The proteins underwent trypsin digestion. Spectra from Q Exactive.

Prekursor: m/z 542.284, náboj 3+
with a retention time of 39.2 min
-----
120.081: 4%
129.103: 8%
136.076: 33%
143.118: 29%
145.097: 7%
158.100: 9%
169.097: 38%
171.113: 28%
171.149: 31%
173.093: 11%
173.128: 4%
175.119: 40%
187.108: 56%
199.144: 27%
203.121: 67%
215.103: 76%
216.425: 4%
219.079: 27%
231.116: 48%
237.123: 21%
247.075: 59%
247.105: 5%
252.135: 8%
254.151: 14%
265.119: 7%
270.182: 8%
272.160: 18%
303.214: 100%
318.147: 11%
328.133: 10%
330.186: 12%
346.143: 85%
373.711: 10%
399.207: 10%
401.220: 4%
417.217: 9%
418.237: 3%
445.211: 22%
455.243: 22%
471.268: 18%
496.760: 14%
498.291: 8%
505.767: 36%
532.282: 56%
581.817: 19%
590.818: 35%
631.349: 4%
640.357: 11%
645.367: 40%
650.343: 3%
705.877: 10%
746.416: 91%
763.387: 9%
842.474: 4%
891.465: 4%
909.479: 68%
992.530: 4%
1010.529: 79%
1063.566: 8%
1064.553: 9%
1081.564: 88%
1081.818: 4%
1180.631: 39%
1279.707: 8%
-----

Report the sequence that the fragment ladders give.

With m/z 542.284 and charge 3+, the precursor has a neutral mass of 1623.830 Da.

y ladder as read from the C-terminus, with water plus a proton (19.018) as the base:
y1 175.119: +156.101 = R
y2 303.214: +128.095 = K
y3 418.237: +115.023 = D
y4 532.282: +114.045 = N
y5 645.367: +113.085 = L/I
y6 746.416: +101.049 = T
y7 909.479: +163.063 = Y
y8 1010.529: +101.050 = T
y9 1081.564: +71.035 = A
y10 1180.631: +99.067 = V
y11 1279.707: +99.076 = V
The gap from the last y ion to the whole peptide (MH+) is 345.13, which corresponds to residues not identified by this step

Start at 1.007 (a proton) and follow the b series from the N-terminus:
b2 215.103: +214.096 = a gap that fits D + V (order open)
b3 346.143: +131.040 = M
b4 445.211: +99.068 = V

Reading, N- to C-terminus: [214.096 Da]MVVATYTLNDKR (unresolved stretches are given as masses). L stands for leucine or isoleucine, which have the same mass.

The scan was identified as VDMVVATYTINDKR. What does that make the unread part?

VD weighs 214.095, for the gap of 214.096.
Peptide mass: 1623.829 Da (calculated).

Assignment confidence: 0.99
Peak identities: 136.076 = imm Y; 143.118 = internal VA-CO; 145.097 = internal AT-CO; 171.113 = internal VA; 171.149 = internal VV-CO; 173.093 = internal AT; 175.119 = y1; 187.108 = a2; 199.144 = internal VV; 203.121 = internal MV-CO; 215.103 = b2; 219.079 = internal DM-CO; 231.116 = internal MV; 237.123 = internal TY-CO; 247.075 = internal DM; 254.151 = internal VAT-H2O; 265.119 = internal TY; 270.182 = internal VVA; 272.160 = internal VAT; 303.214 = y2; 318.147 = a3; 328.133 = b3-H2O; 330.186 = internal MVV; 346.143 = b3; 373.711 = y6 2+; 401.220 = internal MVVA; 417.217 = a4; 418.237 = y3; 445.211 = b4; 455.243 = y7 2+; 496.760 = y8-H2O 2+; 505.767 = y8 2+; 532.282 = y4; 581.817 = y10-H2O 2+; 590.818 = y10 2+; 631.349 = y11-H2O 2+; 640.357 = y11 2+; 645.367 = y5; 705.877 = y12 2+; 746.416 = y6; 763.387 = y13 2+; 891.465 = y7-H2O; 909.479 = y7; 1010.529 = y8; 1081.564 = y9; 1180.631 = y10; 1279.707 = y11